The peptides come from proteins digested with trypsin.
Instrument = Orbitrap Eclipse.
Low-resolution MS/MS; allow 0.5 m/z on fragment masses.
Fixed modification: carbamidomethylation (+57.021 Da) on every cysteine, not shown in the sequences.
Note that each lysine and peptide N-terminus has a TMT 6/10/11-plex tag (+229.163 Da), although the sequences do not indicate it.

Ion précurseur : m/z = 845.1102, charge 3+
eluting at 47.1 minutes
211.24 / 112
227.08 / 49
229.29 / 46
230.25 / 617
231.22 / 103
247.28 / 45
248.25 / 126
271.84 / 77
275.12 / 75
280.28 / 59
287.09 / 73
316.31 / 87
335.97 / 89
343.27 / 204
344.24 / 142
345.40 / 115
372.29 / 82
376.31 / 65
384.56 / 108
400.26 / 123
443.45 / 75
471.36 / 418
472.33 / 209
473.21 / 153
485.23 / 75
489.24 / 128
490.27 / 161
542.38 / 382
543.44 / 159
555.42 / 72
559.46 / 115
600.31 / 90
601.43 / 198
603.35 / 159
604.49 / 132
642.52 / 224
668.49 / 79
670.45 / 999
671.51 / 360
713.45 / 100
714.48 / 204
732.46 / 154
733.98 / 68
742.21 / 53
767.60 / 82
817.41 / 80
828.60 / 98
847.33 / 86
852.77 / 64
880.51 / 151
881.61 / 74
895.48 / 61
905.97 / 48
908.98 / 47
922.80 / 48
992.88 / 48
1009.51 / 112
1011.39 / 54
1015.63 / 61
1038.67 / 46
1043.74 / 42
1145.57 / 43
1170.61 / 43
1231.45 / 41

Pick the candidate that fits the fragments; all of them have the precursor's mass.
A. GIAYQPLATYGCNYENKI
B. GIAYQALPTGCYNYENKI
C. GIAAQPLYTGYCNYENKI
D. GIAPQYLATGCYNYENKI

It is C, GIAAQPLYTGYCNYENKI. The counts of b and y ions that match are 9 for A, 9 for B, 13 for C and 9 for D.

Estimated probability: 99%
What each peak is:
670.45 b5
471.36 b3 or y2-H2O
542.38 b4
671.51 b5 13C
714.48 y4-H2O
601.43 b10++
603.35 y3
543.44 b4 13C
732.46 y4
880.51 b7
489.24 y2
400.26 b2
1009.51 y6
372.29 a2
443.45 a3
881.61 b7 13C
287.09 b1
1015.63 a8
895.48 y5
1043.74 b8